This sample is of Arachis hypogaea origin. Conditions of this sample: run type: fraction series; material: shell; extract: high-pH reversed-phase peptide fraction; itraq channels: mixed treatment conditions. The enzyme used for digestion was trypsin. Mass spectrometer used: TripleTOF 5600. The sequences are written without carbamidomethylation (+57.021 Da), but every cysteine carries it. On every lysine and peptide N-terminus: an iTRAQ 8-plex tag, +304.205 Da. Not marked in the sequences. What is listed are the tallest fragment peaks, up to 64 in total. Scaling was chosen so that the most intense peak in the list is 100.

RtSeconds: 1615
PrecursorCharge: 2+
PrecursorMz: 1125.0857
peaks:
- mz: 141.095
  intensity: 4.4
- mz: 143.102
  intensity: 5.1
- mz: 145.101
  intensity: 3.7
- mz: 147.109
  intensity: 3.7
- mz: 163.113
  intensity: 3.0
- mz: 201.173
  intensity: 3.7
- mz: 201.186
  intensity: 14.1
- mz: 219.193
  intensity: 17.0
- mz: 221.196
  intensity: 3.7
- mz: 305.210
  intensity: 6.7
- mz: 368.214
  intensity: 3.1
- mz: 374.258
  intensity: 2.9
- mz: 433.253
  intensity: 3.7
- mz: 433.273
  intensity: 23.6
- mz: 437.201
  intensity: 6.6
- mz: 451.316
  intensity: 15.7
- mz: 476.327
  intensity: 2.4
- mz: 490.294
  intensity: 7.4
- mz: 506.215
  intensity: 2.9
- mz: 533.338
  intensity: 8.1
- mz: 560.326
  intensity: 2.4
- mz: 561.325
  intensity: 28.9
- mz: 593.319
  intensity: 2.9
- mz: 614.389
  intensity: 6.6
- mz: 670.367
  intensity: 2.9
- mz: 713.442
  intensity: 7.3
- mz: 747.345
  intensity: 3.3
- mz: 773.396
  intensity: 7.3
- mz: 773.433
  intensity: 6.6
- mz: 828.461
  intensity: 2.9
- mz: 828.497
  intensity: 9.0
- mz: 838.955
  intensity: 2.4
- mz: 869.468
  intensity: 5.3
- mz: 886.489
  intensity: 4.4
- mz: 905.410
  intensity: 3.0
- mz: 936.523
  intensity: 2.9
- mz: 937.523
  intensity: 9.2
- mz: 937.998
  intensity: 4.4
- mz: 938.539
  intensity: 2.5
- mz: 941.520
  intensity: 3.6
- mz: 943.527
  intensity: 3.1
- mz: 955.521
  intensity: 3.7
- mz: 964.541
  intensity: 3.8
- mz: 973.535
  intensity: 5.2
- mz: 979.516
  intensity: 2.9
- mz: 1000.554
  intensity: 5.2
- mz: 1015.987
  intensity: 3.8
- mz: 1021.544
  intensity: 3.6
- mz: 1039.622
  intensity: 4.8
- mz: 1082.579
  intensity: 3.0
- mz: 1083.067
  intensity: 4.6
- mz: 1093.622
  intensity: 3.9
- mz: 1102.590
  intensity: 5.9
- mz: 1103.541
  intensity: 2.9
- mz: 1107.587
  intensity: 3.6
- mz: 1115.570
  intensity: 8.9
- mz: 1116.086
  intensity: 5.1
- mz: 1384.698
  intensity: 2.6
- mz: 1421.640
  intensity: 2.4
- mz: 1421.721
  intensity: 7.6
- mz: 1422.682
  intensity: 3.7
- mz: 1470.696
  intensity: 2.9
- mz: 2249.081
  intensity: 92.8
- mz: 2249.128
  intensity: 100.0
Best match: QGAPDLSEFGDDVYK
Posterior probability: 99%
PTMs: only the fixed ones | Molecular formula: C86[13C]14H153N23[15N]2O33 | Precursor mass error: +4.2 ppm | Explained intensity: 26% | Backbone bonds with an ion: 11 of 14 | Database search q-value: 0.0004 | Precursor neutral mass: 2248.157 Da | Order not fixed by the main ion series: P4-D5, F9-D11
Explained peaks: 451.316 y1, 614.389 y2, 713.442 y3, 828.461 y4, 433.273 b1, 490.294 b2, 561.325 b3, 773.396 b5, 886.489 b6, 973.535 b7, 1102.590 b8, 869.468 b6-NH3, 955.521 b7-H2O, 533.338 a3, 1116.086 precursor-H2O^2, 305.210 whole tag